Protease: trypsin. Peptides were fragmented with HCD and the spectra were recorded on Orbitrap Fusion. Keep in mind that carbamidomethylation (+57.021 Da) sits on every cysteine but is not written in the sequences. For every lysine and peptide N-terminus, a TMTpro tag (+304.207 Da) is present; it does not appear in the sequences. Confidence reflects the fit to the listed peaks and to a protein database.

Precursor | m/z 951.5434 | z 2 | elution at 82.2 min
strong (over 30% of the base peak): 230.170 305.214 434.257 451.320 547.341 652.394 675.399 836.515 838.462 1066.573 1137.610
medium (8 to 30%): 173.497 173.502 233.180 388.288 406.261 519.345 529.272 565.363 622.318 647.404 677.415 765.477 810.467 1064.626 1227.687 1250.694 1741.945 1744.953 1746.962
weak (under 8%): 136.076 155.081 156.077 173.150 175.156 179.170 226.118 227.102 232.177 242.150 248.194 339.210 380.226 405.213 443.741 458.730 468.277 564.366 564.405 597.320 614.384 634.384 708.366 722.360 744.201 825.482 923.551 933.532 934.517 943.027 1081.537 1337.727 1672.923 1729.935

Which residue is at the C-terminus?
The residue is lysine (K).

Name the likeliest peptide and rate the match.
  ELQYIDAISNK, probability 99%

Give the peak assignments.
y1+ (451.320), y2+ (565.363), y3+ (652.394), y4+ (765.477), y5+ (836.515), y7+ (1064.626), y8+ (1227.687), b1+ (434.257), b2+ (547.341), b3+ (675.399), b4+ (838.462), b6+ (1066.573), b7+ (1137.610), b8+ (1250.694), b9+ (1337.727), y3-H2O+ (634.384), b5-H2O+ (933.532), b5-NH3+ (934.517), a1+ (406.261), a2+ (519.345), a3+ (647.404), a4+ (810.467), precursor-NH3++ (943.027), int(LQ) (242.150), int(LQY) (405.213), imm(Y) (136.076), whole tag (305.214)

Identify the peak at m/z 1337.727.
At m/z 1337.727: b9+, corresponding to the first 9 residues (ELQYIDAIS), charge 1+.

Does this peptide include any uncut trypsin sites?
It has none.